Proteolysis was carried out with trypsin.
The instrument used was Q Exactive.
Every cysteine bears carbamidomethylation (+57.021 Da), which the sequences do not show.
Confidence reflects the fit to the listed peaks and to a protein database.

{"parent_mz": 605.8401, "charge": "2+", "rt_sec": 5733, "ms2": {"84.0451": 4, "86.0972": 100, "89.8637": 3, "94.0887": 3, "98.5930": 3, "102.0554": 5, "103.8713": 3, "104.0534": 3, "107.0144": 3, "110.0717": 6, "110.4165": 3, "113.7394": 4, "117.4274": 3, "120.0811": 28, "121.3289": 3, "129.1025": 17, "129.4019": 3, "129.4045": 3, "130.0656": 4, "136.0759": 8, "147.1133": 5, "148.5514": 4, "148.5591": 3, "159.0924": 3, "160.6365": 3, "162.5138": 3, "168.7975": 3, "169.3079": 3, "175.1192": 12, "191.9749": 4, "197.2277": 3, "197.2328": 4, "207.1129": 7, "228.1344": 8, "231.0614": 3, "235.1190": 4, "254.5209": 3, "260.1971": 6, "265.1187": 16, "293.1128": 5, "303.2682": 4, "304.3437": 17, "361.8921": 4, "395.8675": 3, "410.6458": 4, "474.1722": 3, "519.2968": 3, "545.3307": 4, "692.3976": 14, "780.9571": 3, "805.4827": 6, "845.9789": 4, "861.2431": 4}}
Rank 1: EYLLFADVLK [0.99]
Modifications: none
Calculated monoisotopic mass: 1209.6645 Da
Error: +0.9 ppm
Backbone bonds with an ion: 6 of 9
Order taken from the database: E1-Y2, A6-V8
Assigned peaks: 147.11 y1, 260.20 y2, 545.33 y5, 692.40 y6, 805.48 y7, 293.11 b2, 129.10 y1-H2O, 102.06 a1, 265.12 a2, 84.05 imm(E-H2O), 86.10 imm(L/I), 120.08 imm(F), 136.08 imm(Y)